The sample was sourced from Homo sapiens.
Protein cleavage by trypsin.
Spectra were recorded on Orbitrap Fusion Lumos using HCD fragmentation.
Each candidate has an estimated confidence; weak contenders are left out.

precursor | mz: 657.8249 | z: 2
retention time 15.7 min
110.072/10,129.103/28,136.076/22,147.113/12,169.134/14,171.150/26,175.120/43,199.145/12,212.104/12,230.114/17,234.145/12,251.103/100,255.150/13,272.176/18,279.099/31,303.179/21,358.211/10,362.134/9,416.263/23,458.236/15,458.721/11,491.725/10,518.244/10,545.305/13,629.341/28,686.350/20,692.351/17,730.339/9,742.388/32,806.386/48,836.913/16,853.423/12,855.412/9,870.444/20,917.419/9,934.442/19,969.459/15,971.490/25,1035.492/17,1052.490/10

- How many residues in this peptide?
  It contains 11 residues.

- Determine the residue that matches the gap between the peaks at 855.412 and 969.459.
  The gap is 114.047, which matches asparagine (N), residue mass 114.043.

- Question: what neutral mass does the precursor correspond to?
  A neutral mass of 1313.635 Da follows from (m/z − 1.00728) × 2.

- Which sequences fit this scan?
  VVM(+15.99)NYSEIESK, probable

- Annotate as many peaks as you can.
  y1-H2O = 129.103 | immonium Y = 136.076 | y1 = 147.113 | a2 = 171.150 | b2 = 199.145 | y2 = 234.145 | y6 = 692.351 | y7 = 855.412 | b8-H2O = 934.442 | y8 = 969.459 | y9-CH4SO = 1052.490

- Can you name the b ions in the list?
  b2.

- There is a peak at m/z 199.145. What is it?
  Peak m/z 199.145 -> b2: the first 2 residues (VV), charge 1+.

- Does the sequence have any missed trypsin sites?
  None present.